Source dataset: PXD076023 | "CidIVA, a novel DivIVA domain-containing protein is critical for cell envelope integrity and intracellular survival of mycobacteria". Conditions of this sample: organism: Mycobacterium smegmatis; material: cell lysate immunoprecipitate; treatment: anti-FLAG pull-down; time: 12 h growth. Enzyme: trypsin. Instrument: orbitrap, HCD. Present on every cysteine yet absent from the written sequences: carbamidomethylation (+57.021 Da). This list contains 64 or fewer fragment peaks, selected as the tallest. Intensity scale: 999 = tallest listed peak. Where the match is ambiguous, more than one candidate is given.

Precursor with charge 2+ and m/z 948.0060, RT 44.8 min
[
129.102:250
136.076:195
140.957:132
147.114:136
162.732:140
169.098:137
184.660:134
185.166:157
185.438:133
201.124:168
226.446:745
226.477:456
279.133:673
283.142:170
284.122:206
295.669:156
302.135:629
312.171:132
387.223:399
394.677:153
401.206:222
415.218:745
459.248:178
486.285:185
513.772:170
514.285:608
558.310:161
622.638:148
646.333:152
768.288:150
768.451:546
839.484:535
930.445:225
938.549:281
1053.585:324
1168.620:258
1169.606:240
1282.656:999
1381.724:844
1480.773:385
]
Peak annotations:
459.248 → y(3)
558.310 → y(4)
768.451 → y(6)
839.484 → y(7)
938.549 → y(8)
1053.585 → y(9)
1168.620 → y(10)
1282.656 → y(11)
1381.724 → y(12)
1480.773 → y(13)
302.135 → b(3)
415.218 → b(4)
514.285 → b(5)
169.098 → b(2)-H2O
284.122 → b(3)-H2O
387.223 → a(4)
Suggested sequence: VSDIVVNDDVAPIVFHR
Est. probability: 99%
Modified residues: none
Chemical formula: C85H135N23O26
Calculated mass: 1893.9949 Da
Precursor neutral mass: 1893.997 Da
Order taken from the database: V1-D3, P12-I13, F15-R17